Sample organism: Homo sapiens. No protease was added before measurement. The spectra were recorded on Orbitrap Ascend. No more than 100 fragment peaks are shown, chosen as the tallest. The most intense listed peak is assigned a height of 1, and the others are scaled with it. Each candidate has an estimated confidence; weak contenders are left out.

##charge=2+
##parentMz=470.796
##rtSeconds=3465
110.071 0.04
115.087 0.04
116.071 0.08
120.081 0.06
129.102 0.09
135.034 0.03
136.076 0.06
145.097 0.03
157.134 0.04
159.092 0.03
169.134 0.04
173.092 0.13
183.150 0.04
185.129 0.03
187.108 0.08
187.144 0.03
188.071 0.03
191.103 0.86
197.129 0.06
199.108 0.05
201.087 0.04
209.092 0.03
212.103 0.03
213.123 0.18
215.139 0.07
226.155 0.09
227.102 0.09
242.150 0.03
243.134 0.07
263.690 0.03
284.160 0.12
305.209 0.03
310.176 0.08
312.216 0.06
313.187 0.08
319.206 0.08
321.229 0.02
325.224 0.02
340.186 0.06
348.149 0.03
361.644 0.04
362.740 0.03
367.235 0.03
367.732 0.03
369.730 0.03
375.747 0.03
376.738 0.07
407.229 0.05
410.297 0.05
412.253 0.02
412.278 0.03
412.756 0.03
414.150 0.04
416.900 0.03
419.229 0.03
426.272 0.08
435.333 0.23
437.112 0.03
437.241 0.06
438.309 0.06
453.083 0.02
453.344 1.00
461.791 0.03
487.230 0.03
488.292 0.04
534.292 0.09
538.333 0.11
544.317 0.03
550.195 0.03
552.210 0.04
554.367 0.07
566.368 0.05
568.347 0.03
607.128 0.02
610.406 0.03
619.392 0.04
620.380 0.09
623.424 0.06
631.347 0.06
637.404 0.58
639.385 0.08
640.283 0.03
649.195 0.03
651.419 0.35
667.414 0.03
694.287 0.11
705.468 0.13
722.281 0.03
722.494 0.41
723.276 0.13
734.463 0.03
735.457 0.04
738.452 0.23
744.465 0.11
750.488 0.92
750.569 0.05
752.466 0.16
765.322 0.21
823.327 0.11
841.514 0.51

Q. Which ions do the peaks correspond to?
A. y2 +TA (191.103), y7 (744.465), y8 +P (841.514), b2 +VP (197.129), b3 +K (325.224), b4 +L (438.309), b5 +Q (566.368), b6 +A (637.404), b6++ (319.206), b7 +I (750.488), b7++ (375.747), b8++ +T (426.272), y2-H2O (173.092), y8-H2O++ (412.253), b6-H2O (619.392), b6-NH3 (620.380), b7-NH3++ (367.235), a2 (169.134), a7 (722.494), parent-H2O++ (461.791), internal LQA (313.187), internal PKLQA (538.333), internal PKLQAI (651.419)

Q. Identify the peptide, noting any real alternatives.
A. VPKLQAITA [confident, 99%]

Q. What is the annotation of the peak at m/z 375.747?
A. The peak at m/z 375.747 is the ion b7++, which here means the first 7 residues (VPKLQAI), charge 2+.

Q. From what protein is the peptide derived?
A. Lysine-specific demethylase 2A (KDM2A, Q9Y2K7), residues 816 to 824.